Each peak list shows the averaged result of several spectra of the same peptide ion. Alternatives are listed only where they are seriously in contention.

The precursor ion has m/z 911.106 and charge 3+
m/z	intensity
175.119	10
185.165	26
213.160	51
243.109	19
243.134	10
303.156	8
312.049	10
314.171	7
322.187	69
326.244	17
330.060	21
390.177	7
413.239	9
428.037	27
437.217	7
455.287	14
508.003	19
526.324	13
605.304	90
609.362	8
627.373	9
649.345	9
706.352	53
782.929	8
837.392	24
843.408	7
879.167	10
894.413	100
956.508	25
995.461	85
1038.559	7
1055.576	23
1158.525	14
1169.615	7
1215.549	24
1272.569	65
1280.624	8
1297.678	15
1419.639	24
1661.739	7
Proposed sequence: LLIEATSNQVDQFGGYTGMTPADFR (high)
Modifications: none
Elemental formula: C120H183N31O40S
Share of listed intensity explained: 64%
Backbone bonds with an ion: 12 of 24
Protein match: D-tagatose-1,6-bisphosphate aldolase subunit KbaZ (kbaZ, P0C8K0)
Taxon: Escherichia coli
Residues the ladder does not order: L1-Q12, P21-A22
Fragment assignments:
175.119	10	y1
185.165	26	unknown
213.160	51	unknown
243.109	19	internal NQ
243.134	10	internal IE
303.156	8	y5++
312.049	10	unknown
314.171	7	internal IEA
322.187	69	y2
326.244	17	unknown
330.060	21	unknown
390.177	7	internal QFGG
413.239	9	unknown
428.037	27	unknown
437.217	7	y3
455.287	14	unknown
508.003	19	unknown
526.324	13	unknown
605.304	90	y5
609.362	8	unknown
627.373	9	unknown
649.345	9	unknown
706.352	53	y6
782.929	8	unknown
837.392	24	y7
843.408	7	unknown
879.167	10	unknown
894.413	100	y8
956.508	25	unknown
995.461	85	y9
1038.559	7	unknown
1055.576	23	unknown
1158.525	14	y10
1169.615	7	unknown
1215.549	24	y11
1272.569	65	y12
1280.624	8	unknown
1297.678	15	unknown
1419.639	24	y13
1661.739	7	unknown

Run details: organism=Escherichia coli. Fragmentation was done with HCD.